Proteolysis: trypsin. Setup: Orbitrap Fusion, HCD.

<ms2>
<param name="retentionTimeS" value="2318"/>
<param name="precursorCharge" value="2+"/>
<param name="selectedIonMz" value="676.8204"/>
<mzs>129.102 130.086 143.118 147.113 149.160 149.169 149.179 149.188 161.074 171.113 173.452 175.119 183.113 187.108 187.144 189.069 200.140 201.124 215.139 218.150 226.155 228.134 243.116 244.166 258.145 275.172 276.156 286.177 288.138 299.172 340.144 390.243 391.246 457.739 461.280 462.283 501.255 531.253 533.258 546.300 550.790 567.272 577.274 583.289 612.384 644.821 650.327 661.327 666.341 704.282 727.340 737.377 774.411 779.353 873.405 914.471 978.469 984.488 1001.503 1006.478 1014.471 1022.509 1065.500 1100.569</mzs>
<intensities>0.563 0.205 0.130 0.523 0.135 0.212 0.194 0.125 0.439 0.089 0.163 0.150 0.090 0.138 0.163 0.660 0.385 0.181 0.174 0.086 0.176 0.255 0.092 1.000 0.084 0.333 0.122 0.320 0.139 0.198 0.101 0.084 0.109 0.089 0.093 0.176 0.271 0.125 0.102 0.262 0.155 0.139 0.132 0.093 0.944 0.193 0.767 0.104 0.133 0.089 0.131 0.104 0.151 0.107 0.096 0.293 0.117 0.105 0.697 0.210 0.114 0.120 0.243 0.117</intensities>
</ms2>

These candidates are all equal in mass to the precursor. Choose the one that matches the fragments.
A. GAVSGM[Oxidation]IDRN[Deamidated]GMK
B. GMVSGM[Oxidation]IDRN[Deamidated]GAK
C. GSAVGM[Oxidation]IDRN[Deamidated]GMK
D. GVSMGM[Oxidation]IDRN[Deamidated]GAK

Select B (GMVSGM[Oxidation]IDRN[Deamidated]GAK). Looking at matched b and y ions, we get 2 for A, 11 for B, 1 for C and 7 for D.

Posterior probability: 98%
Fragment assignments:
- y10-64, 1001.50
- b2, 189.07
- y1-18, 129.10
- y1, 147.11
- a2, 161.07
- y2-18, 200.14
- y3, 275.17
- y9-64, 914.47
- y10-64(2+), 501.26
- y5, 546.30
- y10, 1065.50
- y1-17, 130.09
- parent-64(2+), 644.82
- y2-17, 201.12
- y7, 774.41
- b3, 288.14
- y9, 978.47
- y11-64, 1100.57
- b10-64, 1014.47
- y6, 661.33
- y10(2+), 533.26
- y2, 218.15
- y3-17, 258.15